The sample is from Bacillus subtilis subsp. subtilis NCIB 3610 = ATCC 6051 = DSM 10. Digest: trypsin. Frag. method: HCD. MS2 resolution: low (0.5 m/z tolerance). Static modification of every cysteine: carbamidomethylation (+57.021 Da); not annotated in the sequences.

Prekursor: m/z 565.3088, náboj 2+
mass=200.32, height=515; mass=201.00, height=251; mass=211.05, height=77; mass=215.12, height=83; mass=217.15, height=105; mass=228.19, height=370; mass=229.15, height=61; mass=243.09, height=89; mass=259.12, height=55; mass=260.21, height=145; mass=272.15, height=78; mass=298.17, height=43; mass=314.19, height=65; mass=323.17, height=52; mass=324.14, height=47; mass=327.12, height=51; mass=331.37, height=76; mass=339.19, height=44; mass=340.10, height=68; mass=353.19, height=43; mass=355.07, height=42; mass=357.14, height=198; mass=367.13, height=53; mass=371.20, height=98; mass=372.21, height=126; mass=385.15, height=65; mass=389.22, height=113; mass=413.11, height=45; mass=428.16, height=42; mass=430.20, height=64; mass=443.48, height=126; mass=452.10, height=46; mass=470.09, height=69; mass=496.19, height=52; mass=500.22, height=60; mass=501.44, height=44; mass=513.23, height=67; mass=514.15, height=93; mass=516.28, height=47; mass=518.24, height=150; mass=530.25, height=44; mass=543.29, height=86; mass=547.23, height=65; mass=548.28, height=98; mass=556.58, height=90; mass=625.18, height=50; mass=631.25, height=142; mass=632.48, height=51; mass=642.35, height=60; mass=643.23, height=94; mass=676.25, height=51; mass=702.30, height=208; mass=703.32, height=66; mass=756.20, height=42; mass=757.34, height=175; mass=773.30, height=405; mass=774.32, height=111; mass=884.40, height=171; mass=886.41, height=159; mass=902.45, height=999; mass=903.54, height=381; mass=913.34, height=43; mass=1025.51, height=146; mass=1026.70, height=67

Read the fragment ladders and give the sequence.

The precursor, m/z 565.3088 with charge state 2+, has neutral mass 1128.603 Da.

For the y series, read from the C-terminus and start from water plus a proton (19.018):
y2 260.21: +241.19 = perhaps K/Q + L/I (order unknown)
y3 389.22: +129.01 = E
y4 518.24: +129.02 = E
y5 631.25: +113.01 = L/I
y6 702.30: +71.05 = A
y7 773.30: +71.00 = A
y8 902.45: +129.15 = E
What remains between the final y ion and the whole peptide (MH+)? 227.16 = perhaps A + R, or K/Q + V, or L/I + N (order unknown)

With a proton (1.007) as the starting point, the b ladder from the N-terminus reads:
b2 228.19: +227.18 = perhaps A + R, or K/Q + V, or L/I + N (order unknown)
b3 357.14: +128.95 = E
b4 428.16: +71.02 = A

Partial sequence: <gap 227.18>EAALEE<gap 241.19>. Any L could be I.

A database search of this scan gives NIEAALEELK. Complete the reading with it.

227.18: NI, 227.127 by calculation
241.19: LK, 241.179 by calculation
The peptide's calculated mass is 1128.603 Da.

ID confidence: 99%
Assigned peaks: 211.05 [b2-17], 228.19 [b2], 243.09 [y2-17], 260.21 [y2], 339.19 [b3-18], 340.10 [b3-17], 357.14 [b3], 371.20 [y3-18], 372.21 [y3-17], 389.22 [y3], 428.16 [b4], 500.22 [y4-18], 518.24 [y4], 556.58 [parent-18(2+)], 631.25 [y5], 702.30 [y6], 703.32 [y6+i], 773.30 [y7], 774.32 [y7+i], 884.40 [y8-18], 902.45 [y8], 903.54 [y8+i]